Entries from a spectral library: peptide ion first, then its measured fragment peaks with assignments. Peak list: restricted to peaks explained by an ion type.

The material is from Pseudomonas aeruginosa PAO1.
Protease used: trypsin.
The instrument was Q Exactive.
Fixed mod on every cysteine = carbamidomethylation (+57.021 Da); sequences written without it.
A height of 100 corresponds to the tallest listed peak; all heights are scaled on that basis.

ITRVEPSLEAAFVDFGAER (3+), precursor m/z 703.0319
175.119	22	y1
197.128	15	b2-H2O
201.123	11	SL internal
427.218	11	EPSL internal
432.221	23	y4
448.764	12	b8 2+
513.284	45	b9 2+
548.803	42	b10 2+
579.287	85	y5
584.321	13	b11 2+
599.352	28	b5
694.313	100	y6
765.427	21	b7-H2O
783.435	32	b7
793.381	84	y7
896.517	35	b8
940.451	96	y8
1011.490	44	y9
1025.561	39	b9
1082.525	23	y10
1096.592	16	b10
1139.642	14	a11
1167.633	46	b11
Confidence: 99%

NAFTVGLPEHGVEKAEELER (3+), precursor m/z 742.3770
158.092	35	a2
175.118	12	y1
186.087	30	b2
316.129	7	b3-NH3
333.155	30	b3
416.192	17	b4-H2O
434.202	11	b4
648.830	20	y11 2+
675.328	8	y5
746.367	10	y6
761.877	100	y13 2+
818.422	16	y14 2+
846.929	75	y15 2+
874.458	8	y7
896.465	39	y16 2+
946.986	45	y17 2+
1003.504	11	y8
1020.525	26	y18 2+
1159.591	22	y10
1296.647	8	y11
1522.749	20	y13
Confidence: 99%